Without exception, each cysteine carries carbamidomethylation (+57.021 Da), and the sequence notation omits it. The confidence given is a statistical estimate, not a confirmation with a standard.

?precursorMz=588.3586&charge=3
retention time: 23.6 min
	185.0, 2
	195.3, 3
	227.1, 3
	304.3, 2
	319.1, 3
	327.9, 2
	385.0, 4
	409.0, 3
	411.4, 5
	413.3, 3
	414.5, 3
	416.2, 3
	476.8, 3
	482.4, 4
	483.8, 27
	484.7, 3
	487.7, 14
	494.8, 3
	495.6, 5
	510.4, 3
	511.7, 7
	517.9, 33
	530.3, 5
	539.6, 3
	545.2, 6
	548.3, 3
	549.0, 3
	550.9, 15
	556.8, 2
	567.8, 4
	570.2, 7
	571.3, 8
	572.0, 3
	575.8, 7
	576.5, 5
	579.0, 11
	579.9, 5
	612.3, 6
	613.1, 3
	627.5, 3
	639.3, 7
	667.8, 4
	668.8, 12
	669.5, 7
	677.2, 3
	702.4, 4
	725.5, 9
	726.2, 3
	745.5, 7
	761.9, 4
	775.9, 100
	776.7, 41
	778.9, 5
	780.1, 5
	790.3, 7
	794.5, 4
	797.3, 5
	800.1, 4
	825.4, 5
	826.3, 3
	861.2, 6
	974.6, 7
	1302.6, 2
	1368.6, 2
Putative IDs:
- IVTLLKEAGAKEVHVR	99%
Elemental formula: C79H139N23O22; Intensity explained: 47%; Backbone bonds with an ion: 11 of 15; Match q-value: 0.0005; Taxon: Trichococcus patagoniensis; Precursor neutral mass: 1762.054 Da
Peaks accounted for: y14^2 = 775.9; y14^3 = 517.9; y9^2 = 483.8; y15^3 = 550.9; y12^2 = 668.8; y13^2 = 725.5; y5 = 639.3; b14^2 = 745.5; y11^2 = 612.3; y3 = 411.4; y10^2 = 548.3; b12^2 = 627.5; y4 = 510.4

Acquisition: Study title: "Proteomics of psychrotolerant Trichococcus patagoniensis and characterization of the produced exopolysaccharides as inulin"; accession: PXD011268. The sample analysed here came from Trichococcus patagoniensis. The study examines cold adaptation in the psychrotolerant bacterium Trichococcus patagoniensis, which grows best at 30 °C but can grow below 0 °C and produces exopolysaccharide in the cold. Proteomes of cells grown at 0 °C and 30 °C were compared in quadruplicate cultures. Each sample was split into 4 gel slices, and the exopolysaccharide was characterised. Experimental condition: strain: DSM 18806T; material: cells; treatment: growth at 30 °C; extract: French press lysate, in-gel tryptic digest; fraction: gel slice b. The proteins underwent trypsin digestion. Which instrument and fragmentation? LTQ Orbitrap and CID. Fragment masses are of low resolution, good to about 0.5 m/z.